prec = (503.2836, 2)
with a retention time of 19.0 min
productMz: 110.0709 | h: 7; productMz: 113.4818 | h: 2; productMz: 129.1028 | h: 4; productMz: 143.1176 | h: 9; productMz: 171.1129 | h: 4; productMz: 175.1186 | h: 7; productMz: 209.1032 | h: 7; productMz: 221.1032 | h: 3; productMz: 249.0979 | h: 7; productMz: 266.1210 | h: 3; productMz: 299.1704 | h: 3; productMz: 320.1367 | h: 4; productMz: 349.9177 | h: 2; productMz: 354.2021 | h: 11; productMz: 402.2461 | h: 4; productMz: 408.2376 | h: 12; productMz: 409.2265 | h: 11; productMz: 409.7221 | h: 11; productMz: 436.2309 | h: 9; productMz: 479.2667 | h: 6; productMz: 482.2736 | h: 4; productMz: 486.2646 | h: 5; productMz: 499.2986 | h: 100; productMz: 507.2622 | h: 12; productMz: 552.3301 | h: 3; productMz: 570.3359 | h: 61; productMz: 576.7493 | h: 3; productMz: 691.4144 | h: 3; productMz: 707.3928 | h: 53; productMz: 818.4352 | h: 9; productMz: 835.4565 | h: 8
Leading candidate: GLQHAPGIGR
Reliability: 0.99
Theoretical neutral mass: 1004.5516 Da; Matched intensity: 86%; Species: Rattus norvegicus
Fragment ions:
499.2986  y5+
570.3359  y6+
707.3928  y7+
507.2622  b5+
408.2376  a4+
409.7221  y8-NH3++
354.2021  y7++
143.1176  a2+
818.4352  y8-NH3+
436.2309  b4+
835.4565  y8+
110.0709  H immonium
175.1186  y1+
209.1032  int. HA
171.1129  b2+
402.2461  y4+
482.2736  y5-NH3+
299.1704  b3+

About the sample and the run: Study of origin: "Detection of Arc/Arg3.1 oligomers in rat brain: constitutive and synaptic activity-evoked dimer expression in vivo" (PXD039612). Biological source: Rattus norvegicus. Protease: trypsin. Spectra from Orbitrap Exploris 480, fragmentation method HCD.